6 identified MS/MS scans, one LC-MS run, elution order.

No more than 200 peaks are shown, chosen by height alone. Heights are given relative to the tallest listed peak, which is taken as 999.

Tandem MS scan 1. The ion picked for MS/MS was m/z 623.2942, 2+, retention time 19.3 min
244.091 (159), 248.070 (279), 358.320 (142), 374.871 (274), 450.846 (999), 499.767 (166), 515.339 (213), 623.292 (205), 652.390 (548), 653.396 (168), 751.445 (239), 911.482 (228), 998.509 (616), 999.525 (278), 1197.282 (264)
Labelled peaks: 515.339 y4+, 652.390 y5+, 751.445 y6+, 911.482 y7+, 998.509 y8+, 499.767 y8++, 248.070 b2+, 623.292 parent++, 653.396 y5+ M+1
Top candidate: SC[Carbamidomethyl]SC[Carbamidomethyl]VHNIIR
Posterior probability: 0.99
PTMs: carbamidomethylation on C2 and carbamidomethylation on C4
Molecular formula: C49H84N18O16S2
Calculated mass: 1244.5754 Da
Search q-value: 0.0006
Stretches of unproven order: S1-C2, N7-R10

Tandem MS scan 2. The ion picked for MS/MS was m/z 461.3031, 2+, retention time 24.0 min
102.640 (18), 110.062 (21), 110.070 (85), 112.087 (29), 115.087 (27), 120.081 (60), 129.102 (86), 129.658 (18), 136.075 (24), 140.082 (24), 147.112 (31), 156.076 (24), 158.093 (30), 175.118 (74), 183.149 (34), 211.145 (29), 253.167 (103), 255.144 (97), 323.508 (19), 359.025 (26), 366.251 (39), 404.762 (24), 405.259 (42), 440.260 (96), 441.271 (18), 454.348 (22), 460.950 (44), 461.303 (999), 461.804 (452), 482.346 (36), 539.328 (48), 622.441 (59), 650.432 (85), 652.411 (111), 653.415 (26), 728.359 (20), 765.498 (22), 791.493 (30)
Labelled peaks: 175.118 y1+, 440.260 y4+, 539.328 y5+, 652.411 y6+, 404.762 y7++, 482.346 b4+, 650.432 b6+, 158.093 y1-NH3+, 255.144 y2-NH3+, 791.493 y7-NH3+, 253.167 b2-NH3+, 366.251 b3-NH3+, 454.348 a4+, 622.441 a6+, 461.303 parent++, 112.087 immonium R-NH3, 461.804 parent++ M+1, 653.415 y6+ M+1
Top candidate: IRLVPAPR
Posterior probability: 0.99
PTMs: none
Molecular formula: C42H76N14O9
Calculated mass: 920.5920 Da
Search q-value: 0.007
Stretches of unproven order: P5-A6

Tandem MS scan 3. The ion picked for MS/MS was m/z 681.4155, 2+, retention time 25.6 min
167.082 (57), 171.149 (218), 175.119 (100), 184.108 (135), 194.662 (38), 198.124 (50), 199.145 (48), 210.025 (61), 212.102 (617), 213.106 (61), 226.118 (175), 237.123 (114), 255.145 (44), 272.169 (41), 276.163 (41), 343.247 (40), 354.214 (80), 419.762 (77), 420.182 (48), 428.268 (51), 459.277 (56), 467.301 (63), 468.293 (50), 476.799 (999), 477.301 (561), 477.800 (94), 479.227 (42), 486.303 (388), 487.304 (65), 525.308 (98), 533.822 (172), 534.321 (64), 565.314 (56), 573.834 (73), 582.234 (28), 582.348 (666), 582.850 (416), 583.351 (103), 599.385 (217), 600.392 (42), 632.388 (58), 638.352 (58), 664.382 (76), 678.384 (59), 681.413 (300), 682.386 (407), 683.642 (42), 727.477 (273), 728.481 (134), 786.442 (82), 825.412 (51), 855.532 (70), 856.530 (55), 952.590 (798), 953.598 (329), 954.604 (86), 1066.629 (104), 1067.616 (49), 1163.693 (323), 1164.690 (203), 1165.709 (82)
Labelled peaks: 175.119 y1+, 276.163 y2+, 486.303 y4+, 599.385 y5+, 727.477 y6+, 855.532 y7+, 428.268 y7++, 952.590 y8+, 476.799 y8++, 1066.629 y9+, 533.822 y9++, 1163.693 y10+, 582.348 y10++, 199.145 b2+, 468.293 y4-H2O+, 419.762 y7-NH3++, 525.308 y9-NH3++, 573.834 y10-NH3++, 171.149 a2+, 681.413 parent++, 184.108 int(PN-CO), 198.124 int(PQ-CO), 212.102 int(PN), 226.118 int(PQ), 354.214 int(PQK), 213.106 int(PN) M+1, 477.301 y8++ M+1, 477.800 y8++ M+2, 487.304 y4+ M+1, 534.321 y9++ M+1, 582.850 y10++ M+1, 583.351 y10++ M+2, 600.392 y5+ M+1, 728.481 y6+ M+1, 856.530 y7+ M+1, 953.598 y8+ M+1, 954.604 y8+ M+2, 1164.690 y10+ M+1
Top candidate: VVPNPQKLPITR
Posterior probability: 0.99
PTMs: none
Molecular formula: C62H108N18O16
Calculated mass: 1360.8191 Da
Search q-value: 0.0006
Stretches of unproven order: P9-I10

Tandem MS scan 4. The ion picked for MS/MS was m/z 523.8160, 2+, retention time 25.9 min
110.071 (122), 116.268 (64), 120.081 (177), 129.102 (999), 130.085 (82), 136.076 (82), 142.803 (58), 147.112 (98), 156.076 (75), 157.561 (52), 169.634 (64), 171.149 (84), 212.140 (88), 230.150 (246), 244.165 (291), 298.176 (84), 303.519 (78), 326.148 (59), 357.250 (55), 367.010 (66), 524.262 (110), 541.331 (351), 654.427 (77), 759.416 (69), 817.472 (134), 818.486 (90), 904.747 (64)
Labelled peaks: 147.112 y1+, 244.165 y2+, 357.250 y3+, 541.331 y5+, 654.427 y6+, 817.472 y7+, 230.150 b2+, 129.102 y1-H2O+, 130.085 y1-NH3+, 212.140 b2-H2O+, 298.176 int(IPS), 136.076 immonium Y
Top candidate: TKYIPSLPK
Posterior probability: 0.99
PTMs: none
Molecular formula: C50H83N11O13
Calculated mass: 1045.6172 Da
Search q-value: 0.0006
Stretches of unproven order: T1-K2, P5-S6

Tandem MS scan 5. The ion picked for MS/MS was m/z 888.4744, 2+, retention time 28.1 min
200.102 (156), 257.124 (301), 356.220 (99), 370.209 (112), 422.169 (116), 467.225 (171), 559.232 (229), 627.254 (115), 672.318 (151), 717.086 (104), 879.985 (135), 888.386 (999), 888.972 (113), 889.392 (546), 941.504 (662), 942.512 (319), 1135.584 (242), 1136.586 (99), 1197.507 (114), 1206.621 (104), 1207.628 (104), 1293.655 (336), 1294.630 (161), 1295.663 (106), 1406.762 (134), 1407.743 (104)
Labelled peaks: 941.504 y8+, 1135.584 y10+, 1206.621 y11+, 1293.655 y12+, 200.102 b2+, 257.124 b3+, 370.209 b4+, 942.512 y8+ M+1, 1136.586 y10+ M+1, 1207.628 y11+ M+1
Top candidate: AQGLLSAGHPEGEQIIR
Posterior probability: 0.90
PTMs: none
Molecular formula: C76H126N24O25
Calculated mass: 1774.9326 Da
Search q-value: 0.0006
Stretches of unproven order: A1-Q2, G8-H9, P10-R17

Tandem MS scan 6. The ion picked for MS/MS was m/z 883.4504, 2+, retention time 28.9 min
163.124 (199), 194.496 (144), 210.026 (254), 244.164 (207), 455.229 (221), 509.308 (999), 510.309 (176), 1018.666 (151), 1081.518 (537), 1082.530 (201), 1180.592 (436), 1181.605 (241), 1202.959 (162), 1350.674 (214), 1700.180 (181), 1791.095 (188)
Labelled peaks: 244.164 y2+, 509.308 y5+, 1081.518 y11+, 1180.592 y12+, 1350.674 y14+, 455.229 b6-H2O+, 510.309 y5+ M+1, 1082.530 y11+ M+1, 1181.605 y12+ M+1
Top candidate: SASVAGIVGADEEAPPAPK
Posterior probability: 0.90
PTMs: none
Molecular formula: C76H124N20O28
Calculated mass: 1764.8894 Da
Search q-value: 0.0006
Stretches of unproven order: S1-A5, G6-I7, G9-A14, P15-A17, P18-K19

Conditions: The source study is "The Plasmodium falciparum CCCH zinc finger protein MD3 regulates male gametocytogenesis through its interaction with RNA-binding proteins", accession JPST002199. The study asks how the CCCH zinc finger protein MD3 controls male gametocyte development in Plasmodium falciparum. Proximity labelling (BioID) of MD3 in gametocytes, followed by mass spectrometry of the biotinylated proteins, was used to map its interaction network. Experimental condition: organism: Plasmodium falciparum. The sample was digested using trypsin. Tandem mass spectra were obtained by HCD.